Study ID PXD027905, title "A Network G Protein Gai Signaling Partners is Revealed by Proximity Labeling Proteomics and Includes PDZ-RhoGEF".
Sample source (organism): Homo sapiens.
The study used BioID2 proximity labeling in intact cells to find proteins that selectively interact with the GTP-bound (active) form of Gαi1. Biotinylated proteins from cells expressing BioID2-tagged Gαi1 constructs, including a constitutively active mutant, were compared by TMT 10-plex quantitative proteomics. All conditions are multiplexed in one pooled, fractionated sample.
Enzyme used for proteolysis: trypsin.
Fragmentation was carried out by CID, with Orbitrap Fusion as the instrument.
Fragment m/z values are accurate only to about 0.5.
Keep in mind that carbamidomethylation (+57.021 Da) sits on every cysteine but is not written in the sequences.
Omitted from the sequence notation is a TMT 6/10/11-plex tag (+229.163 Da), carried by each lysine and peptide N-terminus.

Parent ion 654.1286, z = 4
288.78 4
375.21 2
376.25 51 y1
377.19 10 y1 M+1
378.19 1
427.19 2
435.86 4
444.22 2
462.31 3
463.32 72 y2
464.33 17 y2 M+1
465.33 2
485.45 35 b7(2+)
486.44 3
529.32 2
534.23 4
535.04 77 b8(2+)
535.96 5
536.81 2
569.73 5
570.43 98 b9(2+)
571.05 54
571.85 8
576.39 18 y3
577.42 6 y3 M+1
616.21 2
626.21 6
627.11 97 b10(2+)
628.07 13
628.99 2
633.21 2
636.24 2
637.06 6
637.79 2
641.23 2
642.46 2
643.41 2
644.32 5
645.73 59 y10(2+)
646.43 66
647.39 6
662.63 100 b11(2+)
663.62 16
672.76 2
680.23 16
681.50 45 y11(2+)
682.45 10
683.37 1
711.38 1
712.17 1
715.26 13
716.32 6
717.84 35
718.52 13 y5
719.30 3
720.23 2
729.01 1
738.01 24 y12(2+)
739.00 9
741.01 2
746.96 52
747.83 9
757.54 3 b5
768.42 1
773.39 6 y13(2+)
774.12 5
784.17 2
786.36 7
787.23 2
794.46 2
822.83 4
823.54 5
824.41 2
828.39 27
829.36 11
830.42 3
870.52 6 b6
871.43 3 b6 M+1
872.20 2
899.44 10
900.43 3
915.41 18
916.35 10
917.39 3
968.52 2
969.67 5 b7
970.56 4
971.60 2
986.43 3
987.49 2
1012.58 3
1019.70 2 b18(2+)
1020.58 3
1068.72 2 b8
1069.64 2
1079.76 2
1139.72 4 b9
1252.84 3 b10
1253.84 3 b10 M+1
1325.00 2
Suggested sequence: LSVLDLVVALAPCADEAAISK
How sure: 0.99
Mods: only the fixed ones | Formula: C111[13C]8H203N25[15N]2O35S | Monoisotopic mass: 2612.4865 Da | Explained intensity: 58% | Taxon: Homo sapiens | Neutral mass: 2612.485 Da | Order not fixed by the main ion series: L1-D5, P12-E16